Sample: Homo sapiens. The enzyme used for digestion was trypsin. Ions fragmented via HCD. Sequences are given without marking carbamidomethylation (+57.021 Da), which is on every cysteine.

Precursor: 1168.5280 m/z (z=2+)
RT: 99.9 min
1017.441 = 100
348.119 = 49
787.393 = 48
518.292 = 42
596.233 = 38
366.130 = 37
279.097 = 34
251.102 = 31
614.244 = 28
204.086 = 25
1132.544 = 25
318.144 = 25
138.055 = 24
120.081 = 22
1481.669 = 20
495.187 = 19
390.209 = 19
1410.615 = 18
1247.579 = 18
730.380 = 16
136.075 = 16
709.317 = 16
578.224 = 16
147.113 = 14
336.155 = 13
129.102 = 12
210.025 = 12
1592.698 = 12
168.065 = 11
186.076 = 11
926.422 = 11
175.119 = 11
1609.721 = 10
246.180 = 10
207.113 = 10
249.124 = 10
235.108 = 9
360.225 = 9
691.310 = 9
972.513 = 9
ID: DYSFTIQAYDCGKGPDGTNVK 99%
Mods: only the fixed ones
Error: -0.5 ppm
Protein's organism: Homo sapiens
Observed mass: 2335.041 Da
Fragment matches: 120.081 = imm F; 129.102 = y1-H2O+; 136.075 = imm Y; 147.113 = y1+; 207.113 = int SF-CO; 235.108 = int SF; 246.180 = y2+; 249.124 = int FT; 251.102 = a2+; 279.097 = b2+; 318.144 = int SFT-H2O; 336.155 = int SFT; 348.119 = b3-H2O+; 360.225 = y3+; 366.130 = b3+; 495.187 = b4-H2O+; 518.292 = y5+; 596.233 = b5-H2O+; 614.244 = b5+; 709.317 = b6-H2O+; 730.380 = y7+; 787.393 = y8+; 926.422 = b8+; 972.513 = y10+; 1132.544 = y11+; 1247.579 = y12+; 1410.615 = y13+; 1481.669 = y14+; 1592.698 = y15-NH3+; 1609.721 = y15+